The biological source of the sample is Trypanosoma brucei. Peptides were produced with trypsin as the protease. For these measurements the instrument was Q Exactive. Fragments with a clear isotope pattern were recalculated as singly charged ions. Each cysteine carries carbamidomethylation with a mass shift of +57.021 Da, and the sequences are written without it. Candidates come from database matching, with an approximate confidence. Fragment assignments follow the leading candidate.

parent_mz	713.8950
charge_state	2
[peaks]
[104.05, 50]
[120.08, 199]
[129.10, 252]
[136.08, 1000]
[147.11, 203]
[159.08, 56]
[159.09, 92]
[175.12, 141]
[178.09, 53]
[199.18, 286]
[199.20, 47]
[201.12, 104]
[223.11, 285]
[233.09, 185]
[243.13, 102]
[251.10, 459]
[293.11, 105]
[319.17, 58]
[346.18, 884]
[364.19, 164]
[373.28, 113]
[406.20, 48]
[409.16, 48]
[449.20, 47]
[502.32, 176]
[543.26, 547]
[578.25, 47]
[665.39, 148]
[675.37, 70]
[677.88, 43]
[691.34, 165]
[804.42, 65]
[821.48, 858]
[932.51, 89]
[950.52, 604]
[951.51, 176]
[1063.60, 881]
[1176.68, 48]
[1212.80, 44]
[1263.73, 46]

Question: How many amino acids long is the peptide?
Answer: The peptide has 12 residues.

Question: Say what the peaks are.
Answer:
147.11: y1
373.28: y3
502.32: y4
665.39: y5
821.48: y7
950.52: y8
1063.60: y9
1176.68: y10
1263.73: y11
251.10: b2
364.19: b3
129.10: y1-H2O
932.51: y8-H2O
233.09: b2-H2O
346.18: b3-H2O
223.11: a2
201.12: internal SI
243.13: internal IE
293.11: internal YE
406.20: internal YEL
449.20: internal EGVY
136.08: imm(Y)

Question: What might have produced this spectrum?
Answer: YSIIEGVYELLK - 99%

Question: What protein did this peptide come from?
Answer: EF-hand domain-containing protein (Tb10.61.1550, Q388A8), residues 260 to 271.

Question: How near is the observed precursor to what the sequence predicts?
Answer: Error in ppm: -0.1 (calculated m/z 713.8950).